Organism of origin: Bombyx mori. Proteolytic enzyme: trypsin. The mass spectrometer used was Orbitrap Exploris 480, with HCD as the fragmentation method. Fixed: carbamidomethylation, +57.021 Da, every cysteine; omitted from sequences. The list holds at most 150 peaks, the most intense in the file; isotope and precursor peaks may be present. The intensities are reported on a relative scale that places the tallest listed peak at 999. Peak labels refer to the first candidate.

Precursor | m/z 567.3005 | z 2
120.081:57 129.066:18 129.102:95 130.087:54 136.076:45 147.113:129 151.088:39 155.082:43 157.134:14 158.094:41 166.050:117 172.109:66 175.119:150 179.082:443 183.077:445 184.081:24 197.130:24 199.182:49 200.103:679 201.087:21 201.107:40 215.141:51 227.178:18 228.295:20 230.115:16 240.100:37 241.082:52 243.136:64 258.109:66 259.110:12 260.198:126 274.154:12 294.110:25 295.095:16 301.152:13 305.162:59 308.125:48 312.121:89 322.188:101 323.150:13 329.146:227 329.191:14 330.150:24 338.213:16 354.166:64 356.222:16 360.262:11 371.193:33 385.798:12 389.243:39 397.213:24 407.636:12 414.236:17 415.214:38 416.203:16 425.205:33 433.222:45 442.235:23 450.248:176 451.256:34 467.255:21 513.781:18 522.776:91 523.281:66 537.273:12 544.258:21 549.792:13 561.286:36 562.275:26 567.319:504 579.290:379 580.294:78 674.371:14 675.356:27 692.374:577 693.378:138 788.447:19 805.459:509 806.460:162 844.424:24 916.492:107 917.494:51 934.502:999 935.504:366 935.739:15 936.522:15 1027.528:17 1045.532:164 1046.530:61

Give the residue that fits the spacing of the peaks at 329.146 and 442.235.
They sit 113.089 apart, and that matches leucine or isoleucine (L/I) (residue mass 113.084).

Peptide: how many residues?
Its length is 9 residues.

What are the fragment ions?
ion	m/z
imm. F	120.081
y1-NH3	158.094
a2	172.109
y1	175.119
b2-NH3	183.077
b2-NH3 M+1	184.081
int(LL-CO)	199.182
b2	200.103
b2 M+1	201.107
int(EL-CO)	215.141
int(LL)	227.178
int(QE-CO)	230.115
int(QE-H2O)	240.100
int(EL)	243.136
int(QE)	258.109
int(QE) M+1	259.110
a3	301.152
y2-NH3	305.162
b3-NH3	312.121
y2	322.188
b3	329.146
b3 M+1	330.150
int(ELL)	356.222
int(QEL)	371.193
a4	414.236
b4-NH3	425.205
y3-NH3	433.222
b4	442.235
y3	450.248
y8-H2O²⁺	522.776
y8-H2O²⁺ M+1	523.281
y4	579.290
y4 M+1	580.294
y5	692.374
y5 M+1	693.378
y6	805.459
y6 M+1	806.460
y7-H2O	916.492
y7-H2O M+1	917.494
y7	934.502
y7 M+1	935.504
y8-NH3	1045.532
y8-NH3 M+1	1046.530

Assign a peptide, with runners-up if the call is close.
1. AQELLEQFR - 0.99

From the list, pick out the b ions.
b2, b3 and b4.